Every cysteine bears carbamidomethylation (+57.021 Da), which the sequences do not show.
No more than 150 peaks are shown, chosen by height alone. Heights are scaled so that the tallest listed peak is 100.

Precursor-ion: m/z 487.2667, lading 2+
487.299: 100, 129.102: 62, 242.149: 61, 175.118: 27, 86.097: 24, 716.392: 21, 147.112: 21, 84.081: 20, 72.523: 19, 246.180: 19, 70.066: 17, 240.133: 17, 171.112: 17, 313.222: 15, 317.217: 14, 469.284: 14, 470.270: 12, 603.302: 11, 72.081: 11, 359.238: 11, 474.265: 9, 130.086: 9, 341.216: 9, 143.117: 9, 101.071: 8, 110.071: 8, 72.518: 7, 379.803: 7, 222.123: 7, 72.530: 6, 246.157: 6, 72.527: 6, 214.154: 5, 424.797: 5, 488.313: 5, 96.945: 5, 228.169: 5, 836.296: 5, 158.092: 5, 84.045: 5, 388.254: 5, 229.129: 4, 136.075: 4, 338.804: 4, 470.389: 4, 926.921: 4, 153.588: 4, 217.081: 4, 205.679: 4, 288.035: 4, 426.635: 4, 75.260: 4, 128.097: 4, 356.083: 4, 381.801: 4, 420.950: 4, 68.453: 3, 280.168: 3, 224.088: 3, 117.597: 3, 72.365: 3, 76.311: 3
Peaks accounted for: immonium E-H2O at 84.045, immonium K-NH3 at 84.081, immonium L/I at 86.097, y1-NH3 at 158.092, y1 at 175.118, y2-NH3 at 229.129, b2-H2O at 240.133, y2 at 246.157, y3 at 359.238, y4 at 474.265, y5 at 603.302, y6 at 716.392
Best candidate: EKLEDLAR [99%]
Modifications: none
Formula: C41H72N12O15
Monoisotopic mass: 972.5240 Da
Mass error: -5.3 ppm
From protein: Precorrin-4 C(11)-methyltransferase (cobM, A0A0K2GAQ3)
Residues: 148-155
Protein's organism: Nitrospira moscoviensis
Precursor neutral mass: 972.519 Da
Order not shown by the fragments: E1-K2

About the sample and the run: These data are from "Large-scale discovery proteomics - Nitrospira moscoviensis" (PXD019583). The material is from Nitrospira moscoviensis. The sample: run type: fraction series; strain: M-1; genome: NZ_CP011801.1; material: cells; medium: NOB mineral salts medium with nitrite; setting: membrane bioreactor, steady state; extract: soluble protein fraction, high pH reversed-phase fractionated; fraction: high pH fraction 8. Digestion of the proteins employed trypsin. Measured on Q Exactive.